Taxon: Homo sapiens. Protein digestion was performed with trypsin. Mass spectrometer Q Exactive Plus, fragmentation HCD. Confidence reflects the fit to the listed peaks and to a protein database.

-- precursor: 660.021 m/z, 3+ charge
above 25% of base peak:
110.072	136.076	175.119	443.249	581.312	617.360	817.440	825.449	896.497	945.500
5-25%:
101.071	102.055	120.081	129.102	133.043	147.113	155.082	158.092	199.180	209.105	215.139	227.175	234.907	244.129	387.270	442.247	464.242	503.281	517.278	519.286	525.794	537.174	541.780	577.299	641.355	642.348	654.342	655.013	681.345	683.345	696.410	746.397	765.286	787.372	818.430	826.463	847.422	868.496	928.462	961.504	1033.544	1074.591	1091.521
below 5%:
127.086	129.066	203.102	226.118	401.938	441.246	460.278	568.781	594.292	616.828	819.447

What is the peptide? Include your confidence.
{"RLQQLGEAHQAETEVLR": "almost certain, 99%"}

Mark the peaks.
mz,ion
110.072,Imm-H
817.440,y7
896.497,b8
175.119,y1
945.500,y8
581.312,b10++
825.449,b7
443.249,internal TEVL
617.360,y5
654.342,precursor-NH3+++
517.278,b9++
746.397,y6
541.780,y9++
102.055,Imm-E
101.071,Imm-Q
1033.544,b9
928.462,y8-NH3
696.410,b6
464.242,y8-H2O++
158.092,y1-NH3
868.496,a8
387.270,y3
577.299,y10++
681.345,b12++
616.828,b11++
568.781,y10-NH3++
127.086,b2-NH3++